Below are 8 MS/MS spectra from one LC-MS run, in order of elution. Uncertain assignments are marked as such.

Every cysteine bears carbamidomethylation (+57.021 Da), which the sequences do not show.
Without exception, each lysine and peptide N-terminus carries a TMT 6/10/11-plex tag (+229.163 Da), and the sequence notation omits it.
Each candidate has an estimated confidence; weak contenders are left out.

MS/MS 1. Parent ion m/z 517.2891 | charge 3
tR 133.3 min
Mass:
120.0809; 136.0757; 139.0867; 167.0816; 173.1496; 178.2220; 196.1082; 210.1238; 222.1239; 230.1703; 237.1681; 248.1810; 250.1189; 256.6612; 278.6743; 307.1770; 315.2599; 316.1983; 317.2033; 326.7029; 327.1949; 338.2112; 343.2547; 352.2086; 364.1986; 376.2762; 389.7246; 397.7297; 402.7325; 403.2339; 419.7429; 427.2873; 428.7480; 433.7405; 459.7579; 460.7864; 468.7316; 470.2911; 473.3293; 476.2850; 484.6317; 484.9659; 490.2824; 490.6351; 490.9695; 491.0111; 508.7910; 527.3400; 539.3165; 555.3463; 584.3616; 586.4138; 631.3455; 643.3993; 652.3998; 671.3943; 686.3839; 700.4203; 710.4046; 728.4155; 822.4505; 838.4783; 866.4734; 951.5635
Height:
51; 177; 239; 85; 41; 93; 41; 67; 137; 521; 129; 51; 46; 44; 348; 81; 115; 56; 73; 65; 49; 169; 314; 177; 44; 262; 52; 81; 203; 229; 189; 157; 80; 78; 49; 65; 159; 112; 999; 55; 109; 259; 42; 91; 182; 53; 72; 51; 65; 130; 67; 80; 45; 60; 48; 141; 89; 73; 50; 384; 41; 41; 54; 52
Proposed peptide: RTS[Phospho]FYLPK (strong); alternatively RT[Phospho]SFYLPK (very weak)
Elemental formula: C64[13C]8H115N14[15N]2O19P
Share of listed intensity explained: 38%
Observed mass: 1548.845 Da
Stretches of unproven order: R1-Y5
Explained peaks for the first candidate:
- imm(F), 120.0809
- imm(Y), 136.0757
- intact tag, 230.1703
- y2^2+, 237.1681
- b3-H3PO4^2+, 278.6743
- b4-H3PO4^2+, 352.2086
- y1, 376.2762
- b5-H3PO4^2+, 433.7405
- b2-NH3, 470.2911
- y2, 473.3293
- p-H3PO4^3+, 484.6317
- b6-H3PO4^2+, 490.2824
- y3, 586.4138
- b5-H3PO4, 866.4734

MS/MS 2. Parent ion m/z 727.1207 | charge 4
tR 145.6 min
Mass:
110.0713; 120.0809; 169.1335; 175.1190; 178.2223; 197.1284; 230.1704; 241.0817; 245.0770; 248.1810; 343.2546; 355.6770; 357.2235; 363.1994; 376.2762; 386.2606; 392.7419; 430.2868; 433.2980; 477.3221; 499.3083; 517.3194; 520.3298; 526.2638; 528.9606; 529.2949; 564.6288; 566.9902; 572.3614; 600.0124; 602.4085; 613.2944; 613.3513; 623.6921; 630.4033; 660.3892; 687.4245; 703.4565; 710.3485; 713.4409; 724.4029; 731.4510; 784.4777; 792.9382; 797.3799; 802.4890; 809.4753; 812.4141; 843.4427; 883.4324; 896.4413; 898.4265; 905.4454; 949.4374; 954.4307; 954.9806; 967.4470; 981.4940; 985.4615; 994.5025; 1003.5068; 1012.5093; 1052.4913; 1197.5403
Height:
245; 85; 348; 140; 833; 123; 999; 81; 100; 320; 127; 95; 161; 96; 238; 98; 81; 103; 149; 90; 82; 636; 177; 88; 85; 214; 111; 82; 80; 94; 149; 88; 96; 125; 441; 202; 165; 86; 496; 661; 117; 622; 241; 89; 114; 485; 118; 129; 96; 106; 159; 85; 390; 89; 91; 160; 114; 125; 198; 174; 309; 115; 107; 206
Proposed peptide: LSSLTAPVGEKS[Phospho]PDSTSPSYSTR (very strong)
Elemental formula: C116[13C]8H204N29[15N]2O46P
Share of listed intensity explained: 61%
Observed mass: 2904.454 Da
Stretches of unproven order: P7-V8, G9-S12, P13-D14, S21-T22
Explained peaks:
- internal PV-CO, 169.1335
- y1, 175.1190
- internal PV, 197.1284
- intact tag, 230.1704
- b1, 343.2546
- y6^2+, 355.6770
- y3, 363.1994
- b2, 430.2868
- b3-H2O, 499.3083
- b3, 517.3194
- y4, 526.2638
- a4, 602.4085
- y5, 613.2944
- b4, 630.4033
- a5, 703.4565
- y6, 710.3485
- b5-H2O, 713.4409
- b5, 731.4510
- b6-H2O, 784.4777
- y7, 797.3799
- b6, 802.4890
- y13-H3PO4^2+, 812.4141
- y8, 898.4265
- y15-H3PO4^2+, 905.4454
- y15^2+, 954.4307
- y16-H3PO4^2+, 954.9806
- y9-H2O, 967.4470
- y9, 985.4615
- y17-H3PO4^2+, 1003.5068
- y17^2+, 1052.4913
- y11, 1197.5403

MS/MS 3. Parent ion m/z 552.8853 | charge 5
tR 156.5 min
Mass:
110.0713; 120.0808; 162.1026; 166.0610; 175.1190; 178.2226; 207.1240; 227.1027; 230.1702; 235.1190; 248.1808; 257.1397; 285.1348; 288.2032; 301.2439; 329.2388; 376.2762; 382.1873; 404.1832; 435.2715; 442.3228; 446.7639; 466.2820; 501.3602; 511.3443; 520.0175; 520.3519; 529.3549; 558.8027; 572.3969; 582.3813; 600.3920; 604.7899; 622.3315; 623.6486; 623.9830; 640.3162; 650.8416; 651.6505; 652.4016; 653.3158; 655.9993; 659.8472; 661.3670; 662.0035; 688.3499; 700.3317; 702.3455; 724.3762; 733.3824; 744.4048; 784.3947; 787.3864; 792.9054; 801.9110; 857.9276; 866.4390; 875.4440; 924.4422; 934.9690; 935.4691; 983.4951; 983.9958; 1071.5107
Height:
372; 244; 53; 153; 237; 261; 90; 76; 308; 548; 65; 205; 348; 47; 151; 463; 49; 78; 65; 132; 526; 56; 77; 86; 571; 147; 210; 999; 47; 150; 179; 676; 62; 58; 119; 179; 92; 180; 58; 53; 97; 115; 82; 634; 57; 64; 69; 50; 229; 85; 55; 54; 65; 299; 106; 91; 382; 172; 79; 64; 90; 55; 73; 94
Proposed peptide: VLSAPPHFHFGQTNRT[Phospho]PEFLR (strong); alternatively VLSAPPHFHFGQT[Phospho]NRTPEFLR (very weak)
Elemental formula: C121[13C]4H188N34[15N]O34P
Share of listed intensity explained: 75%
Observed mass: 2759.390 Da
Stretches of unproven order: P5-H7, F8-T16, P17-E18
Explained peaks for the first candidate:
- imm(H), 110.0713
- imm(F), 120.0808
- y1, 175.1190
- internal PH-CO, 207.1240
- internal PE, 227.1027
- intact tag, 230.1702
- internal PH, 235.1190
- internal HF-CO, 257.1397
- internal HF, 285.1348
- y2, 288.2032
- a1, 301.2439
- b1, 329.2388
- internal PHF, 382.1873
- y3, 435.2715
- b2, 442.3228
- b7^2+, 466.2820
- a3, 501.3602
- b3-H2O, 511.3443
- b3, 529.3549
- a4, 572.3969
- b4-H2O, 582.3813
- b4, 600.3920
- y10-H3PO4^2+, 622.3315
- y11-H3PO4^2+, 650.8416
- y5, 661.3670
- y12-H3PO4^2+, 724.3762
- y6-H3PO4, 744.4048
- y13-H3PO4^2+, 792.9054
- y14-H3PO4^2+, 866.4390
- y15-H3PO4^2+, 934.9690
- y15-H3PO4^2+ 13C, 935.4691
- y16-H3PO4^2+, 983.4951
- y16-H3PO4^2+ 13C, 983.9958

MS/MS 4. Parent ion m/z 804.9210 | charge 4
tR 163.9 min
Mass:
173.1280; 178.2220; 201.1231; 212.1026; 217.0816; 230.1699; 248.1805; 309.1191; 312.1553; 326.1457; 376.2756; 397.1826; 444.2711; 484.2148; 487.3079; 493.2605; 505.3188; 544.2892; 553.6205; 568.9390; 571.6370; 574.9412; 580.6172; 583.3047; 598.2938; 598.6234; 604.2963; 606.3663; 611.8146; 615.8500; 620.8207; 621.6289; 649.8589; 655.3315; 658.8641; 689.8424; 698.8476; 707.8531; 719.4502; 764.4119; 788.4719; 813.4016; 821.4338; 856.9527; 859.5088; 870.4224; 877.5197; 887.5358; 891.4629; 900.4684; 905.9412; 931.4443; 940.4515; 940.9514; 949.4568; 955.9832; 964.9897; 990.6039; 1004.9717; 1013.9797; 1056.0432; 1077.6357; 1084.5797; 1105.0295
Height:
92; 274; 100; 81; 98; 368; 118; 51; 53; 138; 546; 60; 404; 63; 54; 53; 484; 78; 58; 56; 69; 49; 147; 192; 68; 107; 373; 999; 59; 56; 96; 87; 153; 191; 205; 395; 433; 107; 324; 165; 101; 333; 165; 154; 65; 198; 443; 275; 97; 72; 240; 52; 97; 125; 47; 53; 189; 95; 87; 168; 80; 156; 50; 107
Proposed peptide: SSKGS[Phospho]PTGSSPNNASELSLASLTEK (moderate); alternatively S[Phospho]SKGSPTGSSPNNASELSLASLTEK (very weak); alternatively SS[Phospho]KGSPTGSSPNNASELSLASLTEK (very weak)
Observed mass: 3215.655 Da
Explained peaks for the first candidate:
- internal LS-CO, 173.1280
- internal LS, 201.1231
- internal PN, 212.1026
- internal SE, 217.0816
- intact tag, 230.1699
- internal PNN, 326.1457
- y1, 376.2756
- internal PNNA, 397.1826
- b5-H3PO4^2+, 444.2711
- internal PNNAS, 484.2148
- y2-H2O, 487.3079
- b5^2+, 493.2605
- y2, 505.3188
- b7-H2O^2+, 583.3047
- y3, 606.3663
- b8-H2O^2+, 611.8146
- b8^2+, 620.8207
- b9-H2O^2+, 655.3315
- b10-H3PO4^2+, 658.8641
- b10-H2O^2+, 698.8476
- b10^2+, 707.8531
- y4, 719.4502
- b12-H3PO4^2+, 764.4119
- y5-H2O, 788.4719
- b12^2+, 813.4016
- b13-H3PO4^2+, 821.4338
- b14-H3PO4^2+, 856.9527
- y6-H2O, 859.5088
- b13^2+, 870.4224
- y6, 877.5197
- b5-H3PO4, 887.5358
- b15-H3PO4^2+, 900.4684
- b14^2+, 905.9412
- b15-H2O^2+, 940.4515
- b15-NH3^2+, 940.9514
- b15^2+, 949.4568
- b16-H3PO4^2+, 964.9897
- y7, 990.6039
- b16-H2O^2+, 1004.9717
- b16^2+, 1013.9797
- y8, 1077.6357
- b18-H2O^2+, 1105.0295

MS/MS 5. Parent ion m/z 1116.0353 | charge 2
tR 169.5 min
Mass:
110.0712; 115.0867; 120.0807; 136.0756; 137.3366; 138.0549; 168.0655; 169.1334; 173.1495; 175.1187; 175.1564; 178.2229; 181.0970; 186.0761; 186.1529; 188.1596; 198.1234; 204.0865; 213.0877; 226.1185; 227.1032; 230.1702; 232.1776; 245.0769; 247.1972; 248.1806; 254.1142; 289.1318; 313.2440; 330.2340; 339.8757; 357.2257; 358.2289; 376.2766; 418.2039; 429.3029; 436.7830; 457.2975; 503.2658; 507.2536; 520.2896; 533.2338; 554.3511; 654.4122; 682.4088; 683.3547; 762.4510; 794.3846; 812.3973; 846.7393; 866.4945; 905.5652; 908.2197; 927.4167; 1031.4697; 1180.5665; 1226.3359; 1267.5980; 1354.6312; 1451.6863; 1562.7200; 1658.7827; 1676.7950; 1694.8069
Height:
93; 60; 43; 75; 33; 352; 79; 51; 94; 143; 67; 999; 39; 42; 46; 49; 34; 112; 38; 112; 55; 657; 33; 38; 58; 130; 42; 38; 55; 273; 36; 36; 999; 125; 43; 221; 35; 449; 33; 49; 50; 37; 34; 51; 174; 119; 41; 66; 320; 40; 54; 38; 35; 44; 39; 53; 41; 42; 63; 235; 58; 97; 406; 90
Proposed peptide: QVPQPSSAS[Phospho]LDEYTLMR (moderate); alternatively QVPQPSS[Phospho]ASLDEYTLMR (very weak)
Observed mass: 2230.056 Da
Explained peaks for the first candidate:
- imm(Y), 136.0756
- y1, 175.1187
- internal PQ-CO, 198.1234
- internal PQ, 226.1185
- intact tag, 230.1702
- internal DE, 245.0769
- y2-NH3, 289.1318
- a1, 330.2340
- b1, 358.2289
- a2, 429.3029
- b2, 457.2975
- y4-NH3, 503.2658
- y4, 520.2896
- b3, 554.3511
- a4, 654.4122
- b4, 682.4088
- y5, 683.3547
- y6-H2O, 794.3846
- y6, 812.3973
- b6, 866.4945
- y7, 927.4167
- y10-H3PO4, 1180.5665
- y11-H3PO4, 1267.5980
- y12-H3PO4, 1354.6312
- y13-H3PO4, 1451.6863
- y15-H3PO4, 1676.7950

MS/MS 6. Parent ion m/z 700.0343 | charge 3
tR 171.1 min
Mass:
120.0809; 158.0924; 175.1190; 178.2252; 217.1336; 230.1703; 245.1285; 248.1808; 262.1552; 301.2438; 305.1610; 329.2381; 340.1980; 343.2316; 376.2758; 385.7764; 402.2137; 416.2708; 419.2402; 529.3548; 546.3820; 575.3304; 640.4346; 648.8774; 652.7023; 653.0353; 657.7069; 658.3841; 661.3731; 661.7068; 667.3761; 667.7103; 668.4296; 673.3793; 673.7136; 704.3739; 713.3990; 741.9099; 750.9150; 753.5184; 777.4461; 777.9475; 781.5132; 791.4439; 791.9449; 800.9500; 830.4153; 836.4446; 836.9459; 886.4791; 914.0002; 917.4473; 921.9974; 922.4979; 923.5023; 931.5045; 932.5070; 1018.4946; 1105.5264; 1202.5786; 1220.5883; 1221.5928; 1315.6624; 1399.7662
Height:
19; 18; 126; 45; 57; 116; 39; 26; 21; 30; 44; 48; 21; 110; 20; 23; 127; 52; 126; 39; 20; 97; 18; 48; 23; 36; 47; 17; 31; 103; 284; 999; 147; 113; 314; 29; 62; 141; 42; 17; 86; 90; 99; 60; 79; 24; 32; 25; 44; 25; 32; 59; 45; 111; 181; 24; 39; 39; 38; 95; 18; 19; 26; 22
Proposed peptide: VSIRLPSTSGS[Phospho]EGVPFR (moderate); alternatively VSIRLPSTS[Phospho]GSEGVPFR (very weak)
Observed mass: 2097.081 Da
Explained peaks for the first candidate:
- imm(F), 120.0809
- y1-NH3, 158.0924
- y1, 175.1190
- internal PF-CO, 217.1336
- intact tag, 230.1703
- internal PF, 245.1285
- a1, 301.2438
- y2-NH3, 305.1610
- b1, 329.2381
- b4^2+, 343.2316
- y3-NH3, 402.2137
- b2, 416.2708
- y3, 419.2402
- b3, 529.3548
- y5, 575.3304
- b11-H3PO4^2+, 648.8774
- p-H3PO4^3+, 667.3761
- b4-NH3, 668.4296
- y6, 704.3739
- b12-H3PO4^2+, 713.3990
- b13-H3PO4^2+, 741.9099
- b5-NH3, 781.5132
- b14-H3PO4^2+, 791.4439
- b14-H3PO4^2+ 13C, 791.9449
- y8-H3PO4, 830.4153
- y16-H3PO4^2+, 836.4446
- y16-H3PO4^2+ 13C, 836.9459
- y9-H3PO4, 917.4473
- y10-H3PO4, 1018.4946
- y11-H3PO4, 1105.5264
- y12-H3PO4, 1202.5786
- y13-H3PO4, 1315.6624

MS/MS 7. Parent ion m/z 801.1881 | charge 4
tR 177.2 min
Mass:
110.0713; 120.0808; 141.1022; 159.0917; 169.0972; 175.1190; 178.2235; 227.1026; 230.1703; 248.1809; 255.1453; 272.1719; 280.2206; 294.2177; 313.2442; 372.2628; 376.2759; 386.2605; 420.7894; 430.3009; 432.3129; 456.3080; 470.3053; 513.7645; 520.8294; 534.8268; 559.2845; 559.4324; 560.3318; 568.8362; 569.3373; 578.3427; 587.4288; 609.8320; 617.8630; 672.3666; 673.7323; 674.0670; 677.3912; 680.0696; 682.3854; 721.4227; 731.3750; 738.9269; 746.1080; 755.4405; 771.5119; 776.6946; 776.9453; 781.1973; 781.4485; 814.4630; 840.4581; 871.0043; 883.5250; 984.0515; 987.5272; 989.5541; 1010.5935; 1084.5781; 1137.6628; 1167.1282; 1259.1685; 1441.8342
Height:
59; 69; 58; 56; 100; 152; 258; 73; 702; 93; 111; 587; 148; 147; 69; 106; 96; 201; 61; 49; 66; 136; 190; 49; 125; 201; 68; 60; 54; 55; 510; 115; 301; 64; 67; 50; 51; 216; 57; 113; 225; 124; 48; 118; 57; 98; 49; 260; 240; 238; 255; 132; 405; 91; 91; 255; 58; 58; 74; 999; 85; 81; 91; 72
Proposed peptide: KPSPAES[Phospho]PELWKPFPAIASEPR (very strong)
Elemental formula: C137[13C]12H233N31[15N]3O41P
Share of listed intensity explained: 72%
Observed mass: 3200.723 Da
Stretches of unproven order: P2-S3, P4-A5, P8-E9, P15-A16, A18-E20
Explained peaks:
- imm(F), 120.0808
- internal PA-CO, 141.1022
- imm(W), 159.0917
- internal PA, 169.0972
- y1, 175.1190
- internal PE, 227.1026
- intact tag, 230.1703
- y2-NH3, 255.1453
- y2, 272.1719
- b1^2+, 294.2177
- b3^2+, 386.2605
- b5^2+, 470.3053
- b6^2+, 534.8268
- y5, 559.2845
- a1, 559.4324
- b7-H3PO4^2+, 569.3373
- b1, 587.4288
- b8-H3PO4^2+, 617.8630
- y6, 672.3666
- b9-H3PO4^2+, 682.3854
- y11^2+, 721.4227
- b9^2+, 731.3750
- b10-H3PO4^2+, 738.9269
- b3, 771.5119
- p-H3PO4^4+, 776.6946
- p-H3PO4^4+ 13C, 776.9453
- y12^2+, 814.4630
- y8, 840.4581
- y13^2+, 871.0043
- internal PELWK, 883.5250
- y15^2+, 984.0515
- y9, 987.5272
- b12-H3PO4^2+, 1010.5935
- y10, 1084.5781
- b7-H3PO4, 1137.6628
- y19-H3PO4^2+, 1167.1282
- y21-H3PO4^2+, 1259.1685
- y11, 1441.8342

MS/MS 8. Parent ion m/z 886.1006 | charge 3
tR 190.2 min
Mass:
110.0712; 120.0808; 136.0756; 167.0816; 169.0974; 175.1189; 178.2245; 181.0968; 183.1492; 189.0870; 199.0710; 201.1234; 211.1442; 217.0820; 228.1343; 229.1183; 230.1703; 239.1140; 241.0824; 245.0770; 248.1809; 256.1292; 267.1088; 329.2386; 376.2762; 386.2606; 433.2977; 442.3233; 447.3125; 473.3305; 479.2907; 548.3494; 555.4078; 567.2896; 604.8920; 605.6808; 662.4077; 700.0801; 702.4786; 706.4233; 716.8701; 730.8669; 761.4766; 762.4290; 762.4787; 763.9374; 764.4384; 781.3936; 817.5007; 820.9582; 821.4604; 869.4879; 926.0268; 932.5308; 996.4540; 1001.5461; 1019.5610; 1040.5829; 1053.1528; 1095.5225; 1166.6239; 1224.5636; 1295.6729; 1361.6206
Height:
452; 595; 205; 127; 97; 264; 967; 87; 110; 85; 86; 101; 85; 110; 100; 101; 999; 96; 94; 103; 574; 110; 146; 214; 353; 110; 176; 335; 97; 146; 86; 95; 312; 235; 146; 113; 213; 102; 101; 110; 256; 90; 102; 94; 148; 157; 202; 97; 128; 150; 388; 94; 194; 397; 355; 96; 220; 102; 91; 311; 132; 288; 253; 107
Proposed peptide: VLIFDDSFEHEVWQDASSFR (very strong)
Elemental formula: C119[13C]4H175N28[15N]O37
Share of listed intensity explained: 47%
Observed mass: 2655.280 Da
Stretches of unproven order: W13-D15, A16-F19
Explained peaks:
- imm(H), 110.0712
- imm(F), 120.0808
- y1, 175.1189
- intact tag, 230.1703
- b1, 329.2386
- b2, 442.3233
- b3, 555.4078
- y5, 567.2896
- b4, 702.4786
- b10^2+, 716.8701
- b11^2+, 781.3936
- b5, 817.5007
- b6, 932.5308
- y8, 996.4540
- b7-H2O, 1001.5461
- b7, 1019.5610
- y9, 1095.5225
- b8, 1166.6239
- y10, 1224.5636
- b9, 1295.6729
- y11, 1361.6206

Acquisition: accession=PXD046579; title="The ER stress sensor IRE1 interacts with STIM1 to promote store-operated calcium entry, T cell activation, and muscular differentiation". The biological material was derived from Mus musculus. Conditions of this sample: strain: mouse embryonic fibroblasts; material: cells; medium: 25 mM glucose medium; extract: Fe-NTA phosphopeptide enrichment; mixed genotypes: IRE1 knockout and IRE1 knockout with IRE1-HA re-expression. Digest: trypsin. Fragmentation by HCD; spectra measured on Orbitrap Fusion Lumos.